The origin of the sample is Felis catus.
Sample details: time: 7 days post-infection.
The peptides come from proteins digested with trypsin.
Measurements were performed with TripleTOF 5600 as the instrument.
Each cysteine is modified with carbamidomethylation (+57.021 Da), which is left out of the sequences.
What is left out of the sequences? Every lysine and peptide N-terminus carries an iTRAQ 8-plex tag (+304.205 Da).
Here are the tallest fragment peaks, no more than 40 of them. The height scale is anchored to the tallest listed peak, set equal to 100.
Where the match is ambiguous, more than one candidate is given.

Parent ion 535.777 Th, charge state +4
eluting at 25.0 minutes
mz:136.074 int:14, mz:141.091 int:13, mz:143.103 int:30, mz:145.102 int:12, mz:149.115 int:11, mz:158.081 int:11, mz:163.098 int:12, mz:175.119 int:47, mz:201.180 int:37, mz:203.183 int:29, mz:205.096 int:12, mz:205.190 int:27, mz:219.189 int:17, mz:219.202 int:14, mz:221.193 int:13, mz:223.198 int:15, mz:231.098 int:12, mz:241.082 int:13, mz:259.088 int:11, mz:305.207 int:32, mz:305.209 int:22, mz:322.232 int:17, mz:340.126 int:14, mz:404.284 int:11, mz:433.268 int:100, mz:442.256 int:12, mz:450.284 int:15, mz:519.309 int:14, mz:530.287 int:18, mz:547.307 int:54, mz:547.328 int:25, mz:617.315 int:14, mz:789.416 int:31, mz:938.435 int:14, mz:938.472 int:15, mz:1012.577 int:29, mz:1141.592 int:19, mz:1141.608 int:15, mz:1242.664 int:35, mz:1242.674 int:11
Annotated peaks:
175.119,y1 +R
1012.577,y5
1141.608,y6 +E
1242.664,y7 +T
433.268,b1 +Q
547.307,b2 +N
530.287,b2-NH3
Candidate: QNM[+15.9949]GFTEEEFKR
ID confidence: 99%
Lower-ranked matches: none close
Modifications: oxidation on M3; Monoisotopic mass: 2139.0880 Da; Matched intensity: 34%; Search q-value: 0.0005; Protein's organism: Felis catus; Observed mass: 2139.079 Da